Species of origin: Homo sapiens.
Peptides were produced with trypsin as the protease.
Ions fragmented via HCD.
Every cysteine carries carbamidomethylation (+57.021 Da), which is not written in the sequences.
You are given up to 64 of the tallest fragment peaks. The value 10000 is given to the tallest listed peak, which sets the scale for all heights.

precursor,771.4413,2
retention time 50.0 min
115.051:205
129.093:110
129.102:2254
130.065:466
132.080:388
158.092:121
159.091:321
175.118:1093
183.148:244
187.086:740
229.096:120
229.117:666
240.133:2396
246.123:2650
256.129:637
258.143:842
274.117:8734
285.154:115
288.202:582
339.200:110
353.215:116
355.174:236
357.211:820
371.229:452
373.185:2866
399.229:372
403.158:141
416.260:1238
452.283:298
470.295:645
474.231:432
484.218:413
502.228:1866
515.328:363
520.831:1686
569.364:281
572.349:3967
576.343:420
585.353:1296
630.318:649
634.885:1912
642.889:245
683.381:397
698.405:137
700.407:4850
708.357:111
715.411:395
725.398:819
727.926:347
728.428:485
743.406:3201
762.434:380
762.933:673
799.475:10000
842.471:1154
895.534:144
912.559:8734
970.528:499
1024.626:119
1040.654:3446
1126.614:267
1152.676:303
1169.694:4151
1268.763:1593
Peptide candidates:
1. SWVEKIVQGVQLR | firm
Matched intensity: 92%; Source protein: Brain-specific serine protease 4 (PRSS22, Q9GZN4); Taxon: Homo sapiens; Stretches of unproven order: none
Identified fragments:
  158.09 y1-NH3
  159.09 W immonium
  175.12 y1
  229.12 internal VE
  240.13 internal EK-H2O
  246.12 a2
  258.14 internal EK
  274.12 b2
  285.15 internal VQG
  288.20 y2
  339.20 internal VEK-H2O
  353.22 internal EKI-H2O
  355.17 b3-H2O
  357.21 internal VEK
  371.23 internal EKI
  373.19 b3
  399.23 y3-NH3
  416.26 y3
  470.30 internal VEKI
  474.23 a4
  484.22 b4-H2O
  502.23 b4
  515.33 y4
  520.83 y9++
  572.35 y5
  576.34 y10-H2O++
  585.35 y10++
  630.32 b5
  634.89 y11++
  683.38 y6-NH3
  700.41 y6
  715.41 a6
  725.40 b6-H2O
  727.93 y12++
  728.43 y12++ isotope
  743.41 b6
  762.43 prec-H2O++
  762.93 prec-NH3++
  799.48 y7
  842.47 b7
  895.53 y8-NH3
  912.56 y8
  970.53 b8
  1040.65 y9
  1126.61 b10
  1152.68 y10-NH3
  1169.69 y10
  1268.76 y11